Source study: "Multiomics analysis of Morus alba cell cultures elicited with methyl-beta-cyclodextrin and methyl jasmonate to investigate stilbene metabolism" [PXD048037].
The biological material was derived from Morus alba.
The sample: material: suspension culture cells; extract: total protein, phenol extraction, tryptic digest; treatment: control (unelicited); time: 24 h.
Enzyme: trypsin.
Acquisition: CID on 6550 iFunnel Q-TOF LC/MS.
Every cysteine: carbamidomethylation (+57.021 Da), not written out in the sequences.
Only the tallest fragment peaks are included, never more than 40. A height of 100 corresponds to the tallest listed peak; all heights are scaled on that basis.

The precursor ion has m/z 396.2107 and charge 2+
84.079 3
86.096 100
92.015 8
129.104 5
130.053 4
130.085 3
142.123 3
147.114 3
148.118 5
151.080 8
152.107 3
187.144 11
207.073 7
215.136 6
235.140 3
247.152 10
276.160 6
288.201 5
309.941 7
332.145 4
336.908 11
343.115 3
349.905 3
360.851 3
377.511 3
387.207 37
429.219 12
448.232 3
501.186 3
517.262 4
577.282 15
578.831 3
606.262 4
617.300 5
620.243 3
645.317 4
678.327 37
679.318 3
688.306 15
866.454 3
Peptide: LTETAEK (95%)
Modified residues: none
Molecular formula: C33H58N8O14
Monoisotopic mass: 790.4072 Da
Precursor mass error: -0.5 ppm
Explained intensity: 62%
Cleavages seen: 5 of 6
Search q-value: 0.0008
Stretches of unproven order: T4-A5
Fragment assignments: 86.10 is L/I immonium, 387.21 is parent-H2O²⁺, 678.33 is y6, 577.28 is y5, 187.14 is a2, 276.16 is y2, 215.14 is b2, 332.15 is TET internal, 645.32 is b6, 448.23 is y4, 84.08 is K-NH3 immonium, 130.09 is y1-NH3, 147.11 is y1